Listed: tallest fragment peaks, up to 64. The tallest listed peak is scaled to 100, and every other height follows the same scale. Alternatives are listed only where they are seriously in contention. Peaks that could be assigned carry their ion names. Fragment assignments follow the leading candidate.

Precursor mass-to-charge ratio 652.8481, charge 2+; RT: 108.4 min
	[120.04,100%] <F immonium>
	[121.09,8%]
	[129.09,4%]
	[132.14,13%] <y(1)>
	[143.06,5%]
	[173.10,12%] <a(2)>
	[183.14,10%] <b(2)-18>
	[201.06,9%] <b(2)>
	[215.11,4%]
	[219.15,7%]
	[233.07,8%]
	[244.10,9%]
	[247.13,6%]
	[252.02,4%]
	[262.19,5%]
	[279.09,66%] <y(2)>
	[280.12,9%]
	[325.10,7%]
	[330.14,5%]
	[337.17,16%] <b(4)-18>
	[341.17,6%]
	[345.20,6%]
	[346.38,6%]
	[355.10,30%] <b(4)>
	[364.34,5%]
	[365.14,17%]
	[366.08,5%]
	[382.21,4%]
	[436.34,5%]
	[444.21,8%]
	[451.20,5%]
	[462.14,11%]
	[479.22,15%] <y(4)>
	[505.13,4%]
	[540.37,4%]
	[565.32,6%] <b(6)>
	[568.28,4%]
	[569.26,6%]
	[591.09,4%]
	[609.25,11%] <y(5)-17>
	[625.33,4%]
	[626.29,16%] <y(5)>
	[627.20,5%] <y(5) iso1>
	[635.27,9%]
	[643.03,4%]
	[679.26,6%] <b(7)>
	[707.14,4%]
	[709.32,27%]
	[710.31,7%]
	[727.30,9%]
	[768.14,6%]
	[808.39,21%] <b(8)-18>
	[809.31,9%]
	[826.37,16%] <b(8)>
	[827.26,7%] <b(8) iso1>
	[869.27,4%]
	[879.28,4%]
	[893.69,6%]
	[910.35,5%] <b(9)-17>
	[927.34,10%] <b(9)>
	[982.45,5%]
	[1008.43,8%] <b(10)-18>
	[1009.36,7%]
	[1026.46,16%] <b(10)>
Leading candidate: EAPGPINFTVFL
Estimated probability: 99%
Modifications: none
Elemental formula: C63H93N13O17
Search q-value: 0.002
Measured neutral mass: 1303.682 Da
Residues whose order the peaks leave open: E1-A2, P3-G4, P5-I6

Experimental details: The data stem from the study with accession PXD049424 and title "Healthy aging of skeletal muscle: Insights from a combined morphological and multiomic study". The sample was prepared from Homo sapiens. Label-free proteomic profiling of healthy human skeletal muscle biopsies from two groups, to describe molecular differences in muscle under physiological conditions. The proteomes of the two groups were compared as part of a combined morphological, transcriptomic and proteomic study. Sample conditions: material: skeletal muscle biopsy; clinical group: healthy (no neuromuscular disorder); extract: whole tissue protein lysate, tryptic digest. Protein cleavage by trypsin. Spectra were recorded on Orbitrap Fusion Lumos using HCD fragmentation. Fragments were measured at unit resolution, so match them within 0.5 m/z.